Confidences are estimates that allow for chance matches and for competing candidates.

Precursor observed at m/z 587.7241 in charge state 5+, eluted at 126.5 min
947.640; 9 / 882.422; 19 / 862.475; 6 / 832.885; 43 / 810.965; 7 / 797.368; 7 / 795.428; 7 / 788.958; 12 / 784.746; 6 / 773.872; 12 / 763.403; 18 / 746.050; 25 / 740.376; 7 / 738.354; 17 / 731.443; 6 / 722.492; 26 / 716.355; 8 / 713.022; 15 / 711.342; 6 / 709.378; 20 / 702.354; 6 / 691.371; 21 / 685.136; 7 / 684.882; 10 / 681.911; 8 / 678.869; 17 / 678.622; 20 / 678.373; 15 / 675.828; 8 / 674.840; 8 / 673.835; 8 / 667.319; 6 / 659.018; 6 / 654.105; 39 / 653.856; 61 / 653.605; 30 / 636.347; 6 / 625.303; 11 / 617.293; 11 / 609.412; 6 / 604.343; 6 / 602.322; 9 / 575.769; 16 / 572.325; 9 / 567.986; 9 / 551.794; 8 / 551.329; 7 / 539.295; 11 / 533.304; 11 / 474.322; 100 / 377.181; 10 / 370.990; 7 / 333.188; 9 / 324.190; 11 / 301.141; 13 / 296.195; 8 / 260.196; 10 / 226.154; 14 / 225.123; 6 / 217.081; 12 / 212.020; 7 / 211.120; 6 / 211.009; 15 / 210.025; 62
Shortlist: {"[-17.0265]-QLVARPDVVEMHDVTAQDPKLLVHLK": "90%"}
Mods: cyclisation to pyroglutamate on the N-terminus
Mass error: +1.5 ppm
Cleavages seen: 12 of 25
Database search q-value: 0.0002
Measured neutral mass: 2933.584 Da
Residues whose order the peaks leave open: Q1-L2, A4-R5, P6-D7, V9-H12, T15-D18, P19-K20, L22-H24, L25-K26
Ions assigned:
947.640; 9 [y8] / 882.422; 19 [none] / 862.475; 6 [b8] / 832.885; 43 [none] / 810.965; 7 [none] / 797.368; 7 [none] / 795.428; 7 [y21^3+] / 788.958; 12 [y14^2+] / 784.746; 6 [none] / 773.872; 12 [none] / 763.403; 18 [b7] / 746.050; 25 [none] / 740.376; 7 [none] / 738.354; 17 [none] / 731.443; 6 [y13^2+] / 722.492; 26 [y6] / 716.355; 8 [none] / 713.022; 15 [none] / 711.342; 6 [none] / 709.378; 20 [none] / 702.354; 6 [none] / 691.371; 21 [none] / 685.136; 7 [none] / 684.882; 10 [none] / 681.911; 8 [y12^2+] / 678.869; 17 [none] / 678.622; 20 [none] / 678.373; 15 [none] / 675.828; 8 [none] / 674.840; 8 [none] / 673.835; 8 [none] / 667.319; 6 [none] / 659.018; 6 [none] / 654.105; 39 [none] / 653.856; 61 [none] / 653.605; 30 [none] / 636.347; 6 [none] / 625.303; 11 [none] / 617.293; 11 [none] / 609.412; 6 [y5] / 604.343; 6 [none] / 602.322; 9 [b11-18^2+] / 575.769; 16 [none] / 572.325; 9 [none] / 567.986; 9 [none] / 551.794; 8 [none] / 551.329; 7 [b5] / 539.295; 11 [none] / 533.304; 11 [none] / 474.322; 100 [y8^2+] / 377.181; 10 [none] / 370.990; 7 [none] / 333.188; 9 [none] / 324.190; 11 [b3] / 301.141; 13 [none] / 296.195; 8 [a3] / 260.196; 10 [y2] / 226.154; 14 [none] / 225.123; 6 [b2] / 217.081; 12 [none] / 212.020; 7 [none] / 211.120; 6 [none] / 211.009; 15 [none] / 210.025; 62 [none]

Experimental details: The study's record names Homo sapiens and Mus musculus. Proteolysis was carried out with trypsin. Spectra were acquired on Q Exactive.